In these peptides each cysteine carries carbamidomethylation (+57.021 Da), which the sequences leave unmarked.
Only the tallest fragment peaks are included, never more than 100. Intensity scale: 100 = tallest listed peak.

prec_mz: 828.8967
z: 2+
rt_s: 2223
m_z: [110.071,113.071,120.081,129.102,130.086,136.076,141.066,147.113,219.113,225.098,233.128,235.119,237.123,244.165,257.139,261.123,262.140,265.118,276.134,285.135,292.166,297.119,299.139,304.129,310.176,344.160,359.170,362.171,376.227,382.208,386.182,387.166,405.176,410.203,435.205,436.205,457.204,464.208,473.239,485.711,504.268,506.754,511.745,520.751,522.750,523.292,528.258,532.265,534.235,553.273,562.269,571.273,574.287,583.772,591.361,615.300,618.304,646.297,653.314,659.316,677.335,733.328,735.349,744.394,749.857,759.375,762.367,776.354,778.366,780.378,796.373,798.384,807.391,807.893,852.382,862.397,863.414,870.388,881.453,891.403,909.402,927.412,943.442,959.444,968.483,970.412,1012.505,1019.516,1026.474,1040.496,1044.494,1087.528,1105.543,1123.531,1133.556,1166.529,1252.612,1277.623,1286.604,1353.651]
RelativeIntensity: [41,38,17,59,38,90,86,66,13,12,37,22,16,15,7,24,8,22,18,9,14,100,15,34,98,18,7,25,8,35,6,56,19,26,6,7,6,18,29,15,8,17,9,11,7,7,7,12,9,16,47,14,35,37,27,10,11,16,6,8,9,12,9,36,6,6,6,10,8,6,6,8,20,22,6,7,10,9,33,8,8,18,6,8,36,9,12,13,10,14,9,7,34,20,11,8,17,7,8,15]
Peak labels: imm(H) 110.071; a1 113.071; imm(F) 120.081; y1-H2O 129.102; y1-NH3 130.086; imm(Y) 136.076; b1 141.066; y1 147.113; int(HS) 225.098; int(YT-CO) 237.123; int(FH-CO) 257.139; int(YT) 265.118; a2 276.134; int(FH) 285.135; y2-H2O 292.166; b2 304.129; y2 310.176; int(TFH) 386.182; b3-H2O 387.166; b3 405.176; b7++ 457.204; y3 473.239; b8++ 485.711; b4-H2O 534.235; y9++ 553.273; y4 574.287; b10-H2O++ 583.772; y11++ 677.335; y6 744.394; y12-H2O++ 749.857; y7 881.453; y8 968.483; b8 970.412; y9-H2O 1087.528; y9 1105.543; b10-H2O 1166.529; y10 1252.612; y11 1353.651
Peptide matches: {"(carb)-PYTFHSHGITYYK": "99%"}
Modifications: carbamylation on the N-terminus | Theoretical neutral mass: 1655.7732 Da | Bonds covered: 12 of 12 | Organism: Homo sapiens | Measured neutral mass: 1655.779 Da

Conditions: Organism: Homo sapiens. Conditions of this sample: clinical group: histologically normal; time: adult; material: esophagus; extract: basic reversed-phase peptide fractionation; method: basic reversed-phase fractionation, LTQ Orbitrap Velos; fraction: 17. The digestion used trypsin. Fragmentation: HCD.